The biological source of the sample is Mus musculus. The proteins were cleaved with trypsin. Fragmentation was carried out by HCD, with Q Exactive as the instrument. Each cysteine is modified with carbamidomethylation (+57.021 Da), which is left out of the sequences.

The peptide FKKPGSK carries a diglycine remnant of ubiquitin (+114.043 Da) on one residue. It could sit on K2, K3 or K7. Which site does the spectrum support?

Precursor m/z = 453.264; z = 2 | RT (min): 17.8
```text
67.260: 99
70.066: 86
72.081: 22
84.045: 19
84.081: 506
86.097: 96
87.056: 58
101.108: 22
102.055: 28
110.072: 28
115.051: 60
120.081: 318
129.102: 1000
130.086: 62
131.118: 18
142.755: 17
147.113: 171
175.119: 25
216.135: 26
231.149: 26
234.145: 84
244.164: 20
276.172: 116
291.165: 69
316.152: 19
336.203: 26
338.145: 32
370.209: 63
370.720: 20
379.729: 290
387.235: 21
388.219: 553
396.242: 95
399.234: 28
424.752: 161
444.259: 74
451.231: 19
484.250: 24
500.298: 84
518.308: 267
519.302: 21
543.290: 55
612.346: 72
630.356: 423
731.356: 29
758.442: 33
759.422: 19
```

Putting the modification on K3 matches b2 at 276.172 and y5 at 630.356; putting it on K2 does not. Supporting ion data: y1 at 147.113, y4 at 388.219 and b3 at 518.308. Fit: K3, not K7. The modification lies on K3, hence FKK[GG]PGSK.

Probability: 0.99
Peaks accounted for: y1-H2O (129.102); y4 (388.219); immonium K-NH3 (84.081); y5 (630.356); immonium F (120.081); y6++ (379.729); b3 (518.308); y1 (147.113); b2 (276.172); immonium P (70.066); y2 (234.145); b3-H2O (500.298); parent-H2O++ (444.259); y5-H2O (612.346); y3 (291.165); y4-H2O (370.209); y1-NH3 (130.086); y2-H2O (216.135); int(K[GG]PGS) (484.250); immonium K (101.108); y6-H2O++ (370.720)